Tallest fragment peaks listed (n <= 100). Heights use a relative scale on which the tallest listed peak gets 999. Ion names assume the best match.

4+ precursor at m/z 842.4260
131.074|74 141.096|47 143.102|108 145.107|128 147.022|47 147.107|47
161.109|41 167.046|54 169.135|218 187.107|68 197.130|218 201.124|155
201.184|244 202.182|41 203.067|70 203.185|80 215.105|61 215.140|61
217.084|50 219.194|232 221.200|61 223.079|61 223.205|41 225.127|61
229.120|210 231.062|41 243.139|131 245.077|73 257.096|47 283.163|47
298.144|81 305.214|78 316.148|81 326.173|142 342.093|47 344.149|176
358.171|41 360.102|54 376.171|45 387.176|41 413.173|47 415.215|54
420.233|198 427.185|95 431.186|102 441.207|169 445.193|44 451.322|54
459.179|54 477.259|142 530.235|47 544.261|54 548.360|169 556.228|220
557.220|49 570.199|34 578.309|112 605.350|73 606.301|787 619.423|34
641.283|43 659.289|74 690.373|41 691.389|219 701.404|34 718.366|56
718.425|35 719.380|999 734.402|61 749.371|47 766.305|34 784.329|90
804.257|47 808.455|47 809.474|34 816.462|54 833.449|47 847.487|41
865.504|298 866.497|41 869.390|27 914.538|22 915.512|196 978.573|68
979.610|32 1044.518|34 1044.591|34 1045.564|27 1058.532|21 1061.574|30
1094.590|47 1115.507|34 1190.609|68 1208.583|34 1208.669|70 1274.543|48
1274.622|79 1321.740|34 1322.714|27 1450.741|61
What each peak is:
mz,ion
719.380,b4
606.301,b3
865.504,y5
691.389,a4
420.233,b1
915.512,b6
477.259,b2
578.309,a3
316.148,internal-DLS
1274.622,b9
305.214,intact tag
605.350,internal-GK(itraq8)D
978.573,y6
1190.609,y8-H2O
1450.741,y10
360.102,internal-EDD
415.215,internal-LSDV
342.093,internal-EDD-H2O
376.171,y3
847.487,y5-H2O
1321.740,y9
Sequence: (itraq8)-DGELPVEDDIDLSDVELDDLGK(itraq8)DEL
Confidence in the match: strong
PTMs: an iTRAQ 8-plex tag on the N-terminus and an iTRAQ 8-plex tag on K22
Formula: C130[13C]14H232N32[15N]2O57
Precursor mass error: +1.1 ppm
Intensity explained: 39%
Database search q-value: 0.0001
Protein match: Protein disulfide-isomerase A6 (PDIA6, Q15084)
Residues whose order the peaks leave open: P5-V6, E7-D9, I10-V15, L17-D19, G21-K22, D23-L25

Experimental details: The sample was sourced from Homo sapiens. The sample: strain: Calu-3; material: cells. Enzyme: trypsin. For these measurements the instrument was TripleTOF 5600.